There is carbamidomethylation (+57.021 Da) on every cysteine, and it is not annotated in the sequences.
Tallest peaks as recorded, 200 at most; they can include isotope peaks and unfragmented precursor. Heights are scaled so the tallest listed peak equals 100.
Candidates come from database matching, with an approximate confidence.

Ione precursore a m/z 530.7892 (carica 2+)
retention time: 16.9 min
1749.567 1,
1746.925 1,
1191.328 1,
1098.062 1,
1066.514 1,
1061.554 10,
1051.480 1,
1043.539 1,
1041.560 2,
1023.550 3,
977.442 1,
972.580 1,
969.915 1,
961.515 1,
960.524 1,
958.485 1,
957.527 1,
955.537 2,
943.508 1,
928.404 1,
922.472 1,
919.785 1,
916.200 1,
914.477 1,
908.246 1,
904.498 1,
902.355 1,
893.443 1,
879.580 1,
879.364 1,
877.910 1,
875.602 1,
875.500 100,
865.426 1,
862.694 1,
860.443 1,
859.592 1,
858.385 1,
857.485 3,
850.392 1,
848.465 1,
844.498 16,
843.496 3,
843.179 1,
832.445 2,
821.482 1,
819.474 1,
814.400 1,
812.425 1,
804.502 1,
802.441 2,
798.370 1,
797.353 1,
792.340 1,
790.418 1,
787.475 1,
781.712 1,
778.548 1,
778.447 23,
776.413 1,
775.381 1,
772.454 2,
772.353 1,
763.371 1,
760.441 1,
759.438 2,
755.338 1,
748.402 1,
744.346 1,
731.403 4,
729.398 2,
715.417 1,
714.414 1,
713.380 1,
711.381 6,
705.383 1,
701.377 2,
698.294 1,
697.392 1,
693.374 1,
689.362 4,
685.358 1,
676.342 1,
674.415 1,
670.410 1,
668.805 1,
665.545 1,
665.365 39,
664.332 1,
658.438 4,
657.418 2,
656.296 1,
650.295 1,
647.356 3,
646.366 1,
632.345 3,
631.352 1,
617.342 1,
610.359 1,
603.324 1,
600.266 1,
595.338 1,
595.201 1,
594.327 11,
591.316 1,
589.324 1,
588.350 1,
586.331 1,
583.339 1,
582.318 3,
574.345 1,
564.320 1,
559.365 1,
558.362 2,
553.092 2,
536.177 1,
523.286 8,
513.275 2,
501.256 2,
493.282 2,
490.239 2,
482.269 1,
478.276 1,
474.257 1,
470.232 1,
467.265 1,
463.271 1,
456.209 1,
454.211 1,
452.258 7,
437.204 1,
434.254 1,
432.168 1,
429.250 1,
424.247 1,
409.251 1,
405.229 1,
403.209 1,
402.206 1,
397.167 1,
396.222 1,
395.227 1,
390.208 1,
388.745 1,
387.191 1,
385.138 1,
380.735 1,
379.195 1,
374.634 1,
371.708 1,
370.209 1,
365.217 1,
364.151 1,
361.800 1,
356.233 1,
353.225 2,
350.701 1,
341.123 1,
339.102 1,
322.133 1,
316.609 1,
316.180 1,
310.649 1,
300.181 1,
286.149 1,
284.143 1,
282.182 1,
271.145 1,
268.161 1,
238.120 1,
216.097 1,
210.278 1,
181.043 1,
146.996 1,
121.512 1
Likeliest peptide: GQPLAAAGTFK (prob. 90%)
Modifications: none; Theoretical neutral mass: 1059.5713 Da; Mass error: -7.0 ppm
Ion assignments:
internal PLA	282.182
b4-NH3+	379.195
y3+	395.227
b4+	396.222
y9-H2O++	429.250
y4+	452.258
b5+	467.265
y10-H2O++	493.282
y5+	523.286
y6+	594.327
y7-H2O+	647.356
y7+	665.365
y8+	778.447
y9-H2O+	857.485
y9+	875.500
b10+	914.477

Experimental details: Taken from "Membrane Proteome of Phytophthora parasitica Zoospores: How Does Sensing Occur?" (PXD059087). Source organism: Phytophthora nicotianae. Conditions of this sample: material: zoospore flagella membrane fraction; time: zoospore stage; medium: V8 liquid medium, then 2% water agar for 7 days, zoospores released in water; extract: membrane-enriched (Mem-PER), SDS-PAGE gel band in-gel tryptic digest. The protease here was trypsin. MS instrument: timsTOF Pro.